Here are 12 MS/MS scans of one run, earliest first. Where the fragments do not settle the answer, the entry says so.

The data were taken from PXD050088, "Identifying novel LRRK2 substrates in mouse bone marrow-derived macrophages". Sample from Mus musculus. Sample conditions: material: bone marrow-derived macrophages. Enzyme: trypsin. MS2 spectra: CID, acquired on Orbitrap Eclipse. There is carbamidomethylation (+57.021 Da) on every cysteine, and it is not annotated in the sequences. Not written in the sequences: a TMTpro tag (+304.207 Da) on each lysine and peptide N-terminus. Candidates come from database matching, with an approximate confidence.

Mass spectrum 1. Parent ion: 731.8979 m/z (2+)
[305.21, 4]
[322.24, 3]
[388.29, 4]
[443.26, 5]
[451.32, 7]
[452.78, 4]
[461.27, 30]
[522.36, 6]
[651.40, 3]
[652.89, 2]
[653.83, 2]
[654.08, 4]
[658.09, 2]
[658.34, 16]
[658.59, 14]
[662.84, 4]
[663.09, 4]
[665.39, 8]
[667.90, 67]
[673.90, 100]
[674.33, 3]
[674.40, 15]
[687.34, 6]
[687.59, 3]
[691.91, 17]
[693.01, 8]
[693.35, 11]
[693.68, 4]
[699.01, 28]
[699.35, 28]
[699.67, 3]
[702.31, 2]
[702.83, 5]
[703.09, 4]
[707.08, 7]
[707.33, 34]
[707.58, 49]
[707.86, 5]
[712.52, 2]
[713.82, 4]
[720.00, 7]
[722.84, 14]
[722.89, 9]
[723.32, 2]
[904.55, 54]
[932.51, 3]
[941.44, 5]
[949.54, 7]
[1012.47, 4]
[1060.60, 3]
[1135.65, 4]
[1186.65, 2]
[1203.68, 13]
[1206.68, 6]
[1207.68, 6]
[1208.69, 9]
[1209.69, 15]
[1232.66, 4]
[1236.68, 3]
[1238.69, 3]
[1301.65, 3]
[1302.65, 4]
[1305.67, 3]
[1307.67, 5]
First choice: SS(ph)PREAK (near certain, 98%)
Mods: phosphorylation on S2
Formula: C47[13C]14H106N13[15N]4O21P
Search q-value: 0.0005
Labelled peaks: {"305.21": "tag ion", "451.32": "y1", "452.78": "y5++", "461.27": "b2-H3PO4", "522.36": "y2", "651.40": "y3", "722.89": "parent-H2O++", "904.55": "y5", "941.44": "b5", "1012.47": "b6"}

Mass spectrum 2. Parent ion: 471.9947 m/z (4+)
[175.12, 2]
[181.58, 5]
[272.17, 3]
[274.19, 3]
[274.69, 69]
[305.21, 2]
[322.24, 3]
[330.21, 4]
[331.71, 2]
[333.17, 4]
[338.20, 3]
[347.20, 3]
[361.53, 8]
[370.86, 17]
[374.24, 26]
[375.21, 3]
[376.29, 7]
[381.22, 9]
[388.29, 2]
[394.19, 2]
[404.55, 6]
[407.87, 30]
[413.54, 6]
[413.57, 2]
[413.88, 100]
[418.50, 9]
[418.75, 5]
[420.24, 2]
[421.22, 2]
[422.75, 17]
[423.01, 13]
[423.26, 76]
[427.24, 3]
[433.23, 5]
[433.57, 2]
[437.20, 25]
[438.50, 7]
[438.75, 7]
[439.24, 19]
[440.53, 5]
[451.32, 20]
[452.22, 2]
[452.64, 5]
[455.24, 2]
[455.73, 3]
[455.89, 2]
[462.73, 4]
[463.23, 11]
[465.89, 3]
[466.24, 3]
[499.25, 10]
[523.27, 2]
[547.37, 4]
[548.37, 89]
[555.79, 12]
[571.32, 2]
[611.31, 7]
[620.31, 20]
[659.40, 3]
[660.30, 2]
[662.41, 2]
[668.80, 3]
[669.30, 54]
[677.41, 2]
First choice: RGS(ph)RS(ph)SIEPK (likely, 70%); RGS(ph)RSS(ph)IEPK (long shot, 20%); RGSRS(ph)S(ph)IEPK (long shot, 5%)
Labelled peaks (best match): {"274.69": "y2++", "305.21": "tag ion", "330.21": "y3-H2O++", "421.22": "b4++", "451.32": "y1", "455.73": "b5-H3PO4++", "499.25": "b6-H3PO4++", "548.37": "y2", "555.79": "b7-H3PO4++", "620.31": "b8-H3PO4++", "659.40": "y3-H2O", "660.30": "b8-H2O++", "669.30": "b8++", "677.41": "y3"}

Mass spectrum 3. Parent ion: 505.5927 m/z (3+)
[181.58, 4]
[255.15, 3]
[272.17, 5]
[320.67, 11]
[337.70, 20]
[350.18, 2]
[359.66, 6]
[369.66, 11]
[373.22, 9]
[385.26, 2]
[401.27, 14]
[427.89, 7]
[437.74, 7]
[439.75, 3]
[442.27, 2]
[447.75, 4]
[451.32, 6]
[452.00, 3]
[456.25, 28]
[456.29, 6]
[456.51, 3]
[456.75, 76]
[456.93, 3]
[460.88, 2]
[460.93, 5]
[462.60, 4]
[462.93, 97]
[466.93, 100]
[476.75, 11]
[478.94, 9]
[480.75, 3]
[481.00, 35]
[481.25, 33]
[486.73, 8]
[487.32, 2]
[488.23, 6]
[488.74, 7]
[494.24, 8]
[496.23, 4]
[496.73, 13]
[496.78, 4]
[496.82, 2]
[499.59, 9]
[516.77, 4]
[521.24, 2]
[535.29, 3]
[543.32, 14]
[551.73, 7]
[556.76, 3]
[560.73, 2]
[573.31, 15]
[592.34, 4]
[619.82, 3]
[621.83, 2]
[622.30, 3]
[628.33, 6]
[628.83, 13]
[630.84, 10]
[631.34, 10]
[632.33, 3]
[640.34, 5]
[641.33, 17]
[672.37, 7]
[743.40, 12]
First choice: RGSS(ph)AESALPR (very likely, 85%); RGS(ph)SAESALPR (long shot, 15%)
Mods: phosphorylation on S4
Formula: C53[13C]7H105N18[15N]2O23P
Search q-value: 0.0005
Labelled peaks (best match): {"255.15": "y2-NH3", "272.17": "y2", "337.70": "b4-H3PO4++", "373.22": "b5-H3PO4++", "385.26": "y3", "437.74": "b6-H3PO4++", "456.29": "y4", "481.25": "b7-H3PO4++", "486.73": "b6++", "499.59": "parent-H2O+++", "516.77": "b8-H3PO4++", "521.24": "b7-H2O++", "543.32": "y5", "556.76": "b8-H2O++", "573.31": "b9-H3PO4++", "621.83": "b10-H3PO4++", "622.30": "b9++", "672.37": "y6", "743.40": "y7"}

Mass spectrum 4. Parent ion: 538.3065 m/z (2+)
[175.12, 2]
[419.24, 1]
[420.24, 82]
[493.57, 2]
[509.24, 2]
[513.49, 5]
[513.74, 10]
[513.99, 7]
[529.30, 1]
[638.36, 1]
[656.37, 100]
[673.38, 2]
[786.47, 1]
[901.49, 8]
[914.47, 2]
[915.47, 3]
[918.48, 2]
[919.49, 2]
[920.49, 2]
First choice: DPGVLDR (toss-up, 55%)
Labelled peaks: {"175.12": "y1", "420.24": "b1", "529.30": "parent-H2O++", "638.36": "y6-H2O", "656.37": "y6", "673.38": "b4", "786.47": "b5", "901.49": "b6"}

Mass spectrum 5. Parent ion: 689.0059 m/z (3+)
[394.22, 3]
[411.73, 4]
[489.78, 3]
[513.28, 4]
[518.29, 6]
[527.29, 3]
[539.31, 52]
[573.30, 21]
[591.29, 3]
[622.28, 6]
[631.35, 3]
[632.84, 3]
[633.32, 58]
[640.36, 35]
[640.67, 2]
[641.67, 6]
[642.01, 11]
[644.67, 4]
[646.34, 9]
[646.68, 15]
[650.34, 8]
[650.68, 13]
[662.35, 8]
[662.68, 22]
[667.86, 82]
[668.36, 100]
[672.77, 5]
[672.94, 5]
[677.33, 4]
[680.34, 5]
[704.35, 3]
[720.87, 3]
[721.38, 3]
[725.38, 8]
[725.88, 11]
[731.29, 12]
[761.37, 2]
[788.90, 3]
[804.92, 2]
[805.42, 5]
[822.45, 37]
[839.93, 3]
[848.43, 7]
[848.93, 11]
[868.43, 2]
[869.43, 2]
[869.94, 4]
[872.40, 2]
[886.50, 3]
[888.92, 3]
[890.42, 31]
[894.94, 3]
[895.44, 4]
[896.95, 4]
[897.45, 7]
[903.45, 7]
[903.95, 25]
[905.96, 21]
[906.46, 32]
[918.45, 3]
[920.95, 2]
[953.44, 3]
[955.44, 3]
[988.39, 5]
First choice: SGS(ph)DAGEVRPPTPASPR (very likely, 85%); S(ph)GSDAGEVRPPTPASPR (long shot, 15%)
Mods: phosphorylation on S3
Formula: C77[13C]7H139N24[15N]2O32P
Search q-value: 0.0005
Labelled peaks (best match): {"411.73": "y8++", "489.78": "y9++", "518.29": "b3-H3PO4", "527.29": "y5", "539.31": "y10++", "573.30": "b9-H3PO4++", "622.28": "b9++", "633.32": "b4-H3PO4", "667.86": "y13++", "668.36": "y13++ M+1", "704.35": "b5-H3PO4", "720.87": "b12-H3PO4++", "721.38": "b12-H3PO4++ M+1", "725.38": "y14++", "725.88": "y14++ M+1", "731.29": "b4", "761.37": "b6-H3PO4", "804.92": "b14-H3PO4++", "805.42": "y8-NH3", "822.45": "y8", "848.43": "b15-H3PO4++", "848.93": "b15-H3PO4++ M+1", "890.42": "b7-H3PO4", "988.39": "b7"}

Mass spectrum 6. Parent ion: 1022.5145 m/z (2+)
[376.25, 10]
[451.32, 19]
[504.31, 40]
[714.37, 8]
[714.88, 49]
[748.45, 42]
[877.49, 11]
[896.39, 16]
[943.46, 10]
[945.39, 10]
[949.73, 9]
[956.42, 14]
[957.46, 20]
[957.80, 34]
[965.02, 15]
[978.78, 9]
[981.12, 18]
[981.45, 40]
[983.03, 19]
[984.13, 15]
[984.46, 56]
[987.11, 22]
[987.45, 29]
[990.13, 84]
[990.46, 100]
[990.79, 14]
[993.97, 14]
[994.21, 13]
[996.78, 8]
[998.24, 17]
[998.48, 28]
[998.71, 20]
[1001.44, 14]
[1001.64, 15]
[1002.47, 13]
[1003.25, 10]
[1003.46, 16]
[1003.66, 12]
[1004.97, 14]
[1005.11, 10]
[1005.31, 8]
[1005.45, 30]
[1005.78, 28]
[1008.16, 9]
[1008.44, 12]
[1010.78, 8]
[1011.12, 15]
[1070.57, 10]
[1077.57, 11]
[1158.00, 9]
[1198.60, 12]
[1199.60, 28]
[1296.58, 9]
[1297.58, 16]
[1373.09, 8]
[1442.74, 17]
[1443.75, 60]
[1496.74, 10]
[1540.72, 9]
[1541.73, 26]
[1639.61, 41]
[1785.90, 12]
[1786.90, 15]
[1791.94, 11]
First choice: AQPS(ph)QAAEEPAEK (very likely, 90%)
Mods: phosphorylation on S4
Formula: C72[13C]14H141N18[15N]4O32P
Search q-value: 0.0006
Labelled peaks: {"376.25": "b1", "451.32": "y1", "504.31": "b2", "748.45": "y4", "877.49": "y5", "1077.57": "y7", "1198.60": "b9-H3PO4", "1296.58": "b9", "1442.74": "y11-H3PO4", "1540.72": "y11"}

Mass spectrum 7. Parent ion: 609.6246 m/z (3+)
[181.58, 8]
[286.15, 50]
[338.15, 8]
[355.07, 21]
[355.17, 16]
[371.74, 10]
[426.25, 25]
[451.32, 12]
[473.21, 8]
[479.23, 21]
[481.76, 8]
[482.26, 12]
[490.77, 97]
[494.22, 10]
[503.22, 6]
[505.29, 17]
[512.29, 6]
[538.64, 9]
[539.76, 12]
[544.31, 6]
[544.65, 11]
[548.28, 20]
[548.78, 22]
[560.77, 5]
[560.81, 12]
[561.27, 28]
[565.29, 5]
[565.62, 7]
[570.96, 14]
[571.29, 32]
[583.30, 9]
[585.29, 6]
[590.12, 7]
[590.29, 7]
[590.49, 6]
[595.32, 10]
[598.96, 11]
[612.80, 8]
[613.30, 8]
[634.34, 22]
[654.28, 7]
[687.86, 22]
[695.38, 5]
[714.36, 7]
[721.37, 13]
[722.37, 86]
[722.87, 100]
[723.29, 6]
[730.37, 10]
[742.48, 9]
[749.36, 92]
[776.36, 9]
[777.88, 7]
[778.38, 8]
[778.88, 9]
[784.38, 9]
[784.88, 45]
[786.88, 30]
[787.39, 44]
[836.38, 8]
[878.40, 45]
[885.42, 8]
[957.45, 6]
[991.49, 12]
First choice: no confident match

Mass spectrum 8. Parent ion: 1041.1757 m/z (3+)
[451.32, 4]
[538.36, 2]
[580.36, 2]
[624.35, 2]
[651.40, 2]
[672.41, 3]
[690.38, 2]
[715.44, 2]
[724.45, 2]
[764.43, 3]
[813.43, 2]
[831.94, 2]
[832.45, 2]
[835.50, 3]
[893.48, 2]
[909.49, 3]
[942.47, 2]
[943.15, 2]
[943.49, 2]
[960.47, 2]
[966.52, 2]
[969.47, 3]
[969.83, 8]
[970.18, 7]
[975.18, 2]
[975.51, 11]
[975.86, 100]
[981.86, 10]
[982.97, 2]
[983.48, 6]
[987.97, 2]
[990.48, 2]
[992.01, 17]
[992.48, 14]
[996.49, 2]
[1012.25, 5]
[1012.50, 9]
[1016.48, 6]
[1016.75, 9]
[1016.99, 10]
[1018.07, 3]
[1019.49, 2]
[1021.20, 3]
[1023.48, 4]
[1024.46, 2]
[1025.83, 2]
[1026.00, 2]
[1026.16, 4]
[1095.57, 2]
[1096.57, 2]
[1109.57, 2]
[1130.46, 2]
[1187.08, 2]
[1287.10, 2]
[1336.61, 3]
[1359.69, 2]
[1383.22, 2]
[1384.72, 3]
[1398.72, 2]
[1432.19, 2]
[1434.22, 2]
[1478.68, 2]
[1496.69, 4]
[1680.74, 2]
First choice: KRS(ph)LAVS(ph)DEEEAEEEAEK (very likely, 90%)
Mods: phosphorylation on S3 and phosphorylation on S7
Formula: C107[13C]21H214N26[15N]6O52P2
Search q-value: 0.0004
Labelled peaks: {"451.32": "y1", "538.36": "b4-H3PO4++", "580.36": "y2", "651.40": "y3", "672.41": "b6++", "764.43": "b8-H3PO4++", "893.48": "b10-H3PO4++", "909.49": "y5", "942.47": "b10++", "1109.57": "y7", "1187.08": "b15-H3PO4++", "1478.68": "y10-H2O", "1496.69": "y10", "1680.74": "y12-H3PO4"}

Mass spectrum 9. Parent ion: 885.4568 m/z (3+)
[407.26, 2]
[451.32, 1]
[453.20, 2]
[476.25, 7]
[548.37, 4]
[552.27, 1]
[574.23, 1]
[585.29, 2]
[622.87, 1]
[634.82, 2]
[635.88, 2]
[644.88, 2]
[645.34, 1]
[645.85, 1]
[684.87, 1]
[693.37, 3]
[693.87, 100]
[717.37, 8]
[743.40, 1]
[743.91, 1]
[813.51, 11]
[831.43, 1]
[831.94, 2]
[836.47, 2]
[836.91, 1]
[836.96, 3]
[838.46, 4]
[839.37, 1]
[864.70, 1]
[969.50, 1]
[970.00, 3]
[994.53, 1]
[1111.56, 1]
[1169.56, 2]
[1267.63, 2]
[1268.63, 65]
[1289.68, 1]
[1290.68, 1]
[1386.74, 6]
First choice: EGPEPPEEVPPPTT(ph)PPAPK (very likely, 90%)
Mods: phosphorylation on T14
Formula: C105[13C]14H187N22[15N]4O39P
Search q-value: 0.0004
Labelled peaks: {"407.26": "y5++", "451.32": "y1", "453.20": "internal EPPE", "548.37": "y2", "552.27": "internal PPEEV", "574.23": "internal PPPTT(ph)", "644.88": "y10-H3PO4++", "645.34": "y9++", "645.85": "y9++ M+1", "684.87": "y10-H2O++", "693.87": "y10++", "717.37": "b4", "743.40": "y11++", "743.91": "y11++ M+1", "813.51": "y5", "969.50": "y15++", "994.53": "y6", "1169.56": "b8", "1268.63": "b9", "1289.68": "y9", "1290.68": "y9 M+1", "1386.74": "y10"}

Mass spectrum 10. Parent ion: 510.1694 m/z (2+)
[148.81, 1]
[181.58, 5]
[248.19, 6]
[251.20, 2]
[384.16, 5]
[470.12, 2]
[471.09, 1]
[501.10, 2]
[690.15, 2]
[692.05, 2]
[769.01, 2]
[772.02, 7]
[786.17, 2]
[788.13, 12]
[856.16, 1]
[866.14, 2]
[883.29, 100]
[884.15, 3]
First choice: not identified

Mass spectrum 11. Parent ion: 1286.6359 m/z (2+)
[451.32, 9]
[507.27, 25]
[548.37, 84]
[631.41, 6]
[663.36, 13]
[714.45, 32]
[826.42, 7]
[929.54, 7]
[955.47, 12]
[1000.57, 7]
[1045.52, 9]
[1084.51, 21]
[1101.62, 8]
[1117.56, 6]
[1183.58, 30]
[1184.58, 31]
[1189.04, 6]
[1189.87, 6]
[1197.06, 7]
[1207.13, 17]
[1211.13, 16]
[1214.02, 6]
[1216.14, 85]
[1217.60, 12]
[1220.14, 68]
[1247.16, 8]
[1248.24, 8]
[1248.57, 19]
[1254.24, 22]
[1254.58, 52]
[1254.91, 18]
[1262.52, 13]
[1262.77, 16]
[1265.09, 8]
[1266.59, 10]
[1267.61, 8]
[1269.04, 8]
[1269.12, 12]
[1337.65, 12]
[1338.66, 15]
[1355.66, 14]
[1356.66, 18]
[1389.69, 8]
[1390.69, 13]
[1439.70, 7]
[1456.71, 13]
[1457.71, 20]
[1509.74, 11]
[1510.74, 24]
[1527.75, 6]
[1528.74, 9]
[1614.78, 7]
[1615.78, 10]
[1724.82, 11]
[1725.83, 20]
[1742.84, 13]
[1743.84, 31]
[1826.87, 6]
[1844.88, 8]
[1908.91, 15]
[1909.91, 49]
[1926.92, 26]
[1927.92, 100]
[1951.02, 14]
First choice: SDGVYEEVTATASQTT(ph)PK (near certain, 98%)
Mods: phosphorylation on T16
Formula: C95[13C]14H177N22[15N]4O42P
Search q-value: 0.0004
Labelled peaks: {"451.32": "y1", "507.27": "b2", "548.37": "y2", "631.41": "y3-H3PO4", "663.36": "b4", "826.42": "b5", "955.47": "b6", "1045.52": "y6", "1084.51": "b7", "1183.58": "b8", "1184.58": "b8 M+1", "1217.60": "y8", "1337.65": "b10-H2O", "1338.66": "b10-H2O M+1", "1355.66": "b10", "1356.66": "b10 M+1", "1389.69": "y10", "1390.69": "y10 M+1", "1456.71": "b11", "1457.71": "b11 M+1", "1509.74": "b12-H2O", "1527.75": "b12", "1528.74": "b12 M+1", "1614.78": "b13", "1615.78": "b13 M+1", "1724.82": "b14-H2O", "1725.83": "b14-H2O M+1", "1742.84": "b14", "1826.87": "b15-NH3", "1909.91": "y14", "1926.92": "b16-H3PO4"}

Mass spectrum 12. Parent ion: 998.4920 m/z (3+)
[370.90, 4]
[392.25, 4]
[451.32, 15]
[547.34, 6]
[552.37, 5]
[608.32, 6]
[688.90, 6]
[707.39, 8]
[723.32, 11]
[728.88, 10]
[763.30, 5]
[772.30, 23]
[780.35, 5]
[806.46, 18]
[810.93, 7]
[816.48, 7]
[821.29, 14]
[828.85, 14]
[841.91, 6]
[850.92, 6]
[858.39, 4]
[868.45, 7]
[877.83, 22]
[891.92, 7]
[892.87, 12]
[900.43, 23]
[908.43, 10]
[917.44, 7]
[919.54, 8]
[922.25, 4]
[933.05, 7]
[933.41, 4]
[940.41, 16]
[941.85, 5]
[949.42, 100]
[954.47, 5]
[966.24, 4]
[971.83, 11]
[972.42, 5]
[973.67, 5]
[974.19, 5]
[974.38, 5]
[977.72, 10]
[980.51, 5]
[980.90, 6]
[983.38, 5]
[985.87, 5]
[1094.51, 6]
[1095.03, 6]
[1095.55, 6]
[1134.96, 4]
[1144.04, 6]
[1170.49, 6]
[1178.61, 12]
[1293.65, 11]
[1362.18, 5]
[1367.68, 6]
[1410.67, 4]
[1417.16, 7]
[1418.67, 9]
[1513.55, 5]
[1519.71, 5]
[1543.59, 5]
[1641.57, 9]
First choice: SSEVVLSGDDEDY(ph)QRIYTTK (likely, 75%); SSEVVLS(ph)GDDEDYQRIYTTK (long shot, 10%); SSEVVLSGDDEDYQRIY(ph)TTK (long shot, 10%)
Labelled peaks (best match): {"392.25": "b1", "451.32": "y1", "552.37": "y2", "608.32": "b3", "707.39": "b4", "728.88": "y8++", "806.46": "b5", "816.48": "y4", "841.91": "y10-H2O++", "850.92": "y10++", "908.43": "y11++", "919.54": "b6", "1094.51": "y15++", "1144.04": "y16++", "1178.61": "b9", "1293.65": "b10", "1519.71": "b12-H2O"}